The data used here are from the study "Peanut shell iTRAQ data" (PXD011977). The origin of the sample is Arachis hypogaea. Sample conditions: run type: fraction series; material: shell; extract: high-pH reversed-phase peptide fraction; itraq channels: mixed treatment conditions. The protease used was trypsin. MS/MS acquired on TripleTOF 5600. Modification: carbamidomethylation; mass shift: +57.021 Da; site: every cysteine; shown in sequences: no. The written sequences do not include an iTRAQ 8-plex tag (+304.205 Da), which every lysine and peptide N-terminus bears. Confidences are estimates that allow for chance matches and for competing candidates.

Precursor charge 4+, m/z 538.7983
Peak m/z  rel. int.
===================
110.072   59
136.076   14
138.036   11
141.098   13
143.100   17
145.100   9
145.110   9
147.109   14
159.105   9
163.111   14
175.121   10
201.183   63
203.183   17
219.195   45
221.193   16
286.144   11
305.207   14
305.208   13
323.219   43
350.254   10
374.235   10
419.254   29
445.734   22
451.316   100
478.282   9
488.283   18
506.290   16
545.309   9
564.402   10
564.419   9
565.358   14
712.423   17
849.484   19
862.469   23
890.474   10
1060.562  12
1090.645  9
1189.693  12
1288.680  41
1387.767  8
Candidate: NSATGEVVIQHFNK
Confidence: 99%
Alternative assignments: none close
Calculated monoisotopic mass: 2151.1898 Da; Matched intensity: 35%; Bond coverage: 7 of 13; Order not fixed by the main ion series: A3-V7, V8-Q10
Annotation: 451.32 (y1); 565.36 (y2); 712.42 (y3); 849.48 (y4); 1189.69 (y7); 419.25 (b1); 506.29 (b2); 110.07 (imm. H); 305.21 (cleaved tag)